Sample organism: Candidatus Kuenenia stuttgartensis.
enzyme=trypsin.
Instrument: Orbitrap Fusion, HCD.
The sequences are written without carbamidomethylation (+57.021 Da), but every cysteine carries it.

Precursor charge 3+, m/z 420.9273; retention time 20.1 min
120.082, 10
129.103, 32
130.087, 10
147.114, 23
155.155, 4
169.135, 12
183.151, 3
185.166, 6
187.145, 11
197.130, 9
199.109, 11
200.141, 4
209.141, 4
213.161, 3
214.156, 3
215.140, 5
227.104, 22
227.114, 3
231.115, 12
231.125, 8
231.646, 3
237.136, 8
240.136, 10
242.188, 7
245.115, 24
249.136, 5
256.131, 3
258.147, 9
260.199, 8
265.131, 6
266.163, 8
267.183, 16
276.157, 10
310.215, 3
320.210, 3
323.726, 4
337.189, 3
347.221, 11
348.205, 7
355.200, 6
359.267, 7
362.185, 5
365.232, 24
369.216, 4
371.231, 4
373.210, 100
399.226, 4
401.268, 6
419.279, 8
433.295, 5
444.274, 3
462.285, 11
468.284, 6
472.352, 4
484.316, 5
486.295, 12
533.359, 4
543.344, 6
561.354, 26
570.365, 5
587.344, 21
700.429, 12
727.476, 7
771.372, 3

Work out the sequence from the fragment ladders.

The neutral mass of the precursor (m/z 420.9273, 3+) is 1259.760 Da.

From a start of water plus a proton (19.018), the y ions read from the C-terminal end:
y1 147.114: +128.096 = K
y2 276.157: +129.043 = E
y3 373.210: +97.053 = P
y4 486.295: +113.085 = L/I
y5 587.344: +101.049 = T
y6 700.429: +113.085 = L/I
Step from the final y ion to the whole peptide (MH+): 560.34 = an unassigned stretch

b series, N-terminal residue first, counted from a proton (1.007):
b2 266.163: +265.156 = a gap that fits H + K (order open)
b3 365.232: +99.069 = V
b4 462.285: +97.053 = P
b5 561.354: +99.069 = V

The steps fix [265.156 Da]VPVLTLPEK, where a mass stands for residues that they leave open. L is written for L/I.

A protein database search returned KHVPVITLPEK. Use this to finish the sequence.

265.156 Da is KH, whose residues add up to 265.154.
Whole peptide: calculated 1259.760 Da, measured 1259.760.

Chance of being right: 99%
Labelled peaks: {"y1": 147.114, "y2": 276.157, "y3": 373.210, "y4": 486.295, "y5": 587.344, "y6": 700.429, "b2": 266.163, "b3": 365.232, "b4": 462.285, "b4++": 231.646, "b5": 561.354, "y1-H2O": 129.103, "y1-NH3": 130.087, "y2-H2O": 258.147, "y3-H2O": 355.200, "y4-H2O": 468.284, "b2-NH3": 249.136, "b3-H2O": 347.221, "b3-NH3": 348.205, "b4-H2O": 444.274, "b5-H2O": 543.344, "b9-H2O++": 484.316, "a5": 533.359, "internal VP-CO": 169.135, "internal VI-CO": 185.166, "internal IT-CO": 187.145, "internal VP": 197.130, "internal PE-CO": 199.109, "internal HV-CO": 209.141, "internal VI": 213.161, "internal IT": 215.140, "internal PE": 227.104, "internal HV": 237.136, "internal PVI": 310.215}